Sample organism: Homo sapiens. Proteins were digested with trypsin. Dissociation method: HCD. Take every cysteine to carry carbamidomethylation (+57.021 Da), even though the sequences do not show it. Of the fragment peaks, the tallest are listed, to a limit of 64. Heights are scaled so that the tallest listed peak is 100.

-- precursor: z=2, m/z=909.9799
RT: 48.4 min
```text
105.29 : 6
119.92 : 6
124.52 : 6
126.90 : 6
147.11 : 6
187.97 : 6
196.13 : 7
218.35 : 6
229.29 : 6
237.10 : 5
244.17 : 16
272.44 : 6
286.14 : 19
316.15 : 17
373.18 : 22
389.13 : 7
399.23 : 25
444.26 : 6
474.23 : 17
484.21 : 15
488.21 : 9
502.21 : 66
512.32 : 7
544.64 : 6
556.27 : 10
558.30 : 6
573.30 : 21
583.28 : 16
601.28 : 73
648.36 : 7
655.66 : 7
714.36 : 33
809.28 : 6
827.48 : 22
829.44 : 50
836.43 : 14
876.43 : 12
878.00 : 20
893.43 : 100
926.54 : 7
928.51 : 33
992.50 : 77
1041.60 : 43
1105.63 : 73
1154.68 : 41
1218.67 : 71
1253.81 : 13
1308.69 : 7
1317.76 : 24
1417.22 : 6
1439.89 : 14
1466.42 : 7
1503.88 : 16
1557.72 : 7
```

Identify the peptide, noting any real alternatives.
1) SDIGEVILVGGMTRM[+15.9949]PK, probability 0.85
2) SDIGEVILVGGM[+15.9949]TRMPK, probability 0.15
The fragments leave the site open.

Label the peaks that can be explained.
893.43 y8
992.50 y9
601.28 b6
1218.67 y11
502.21 b5
829.44 y8-64
1041.60 y10-64
1154.68 y11-64
714.36 b7
928.51 y9-64
399.23 internal-IGEV
1317.76 y12
373.18 b4
286.14 internal-DIG
316.15 b3
244.17 y2
484.21 b5-18
648.36 y5
147.11 y1

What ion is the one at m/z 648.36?
m/z 648.36 is y5: the last 5 residues (TRMPK), charge 1+.

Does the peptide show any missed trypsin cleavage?
missed=1; after R14.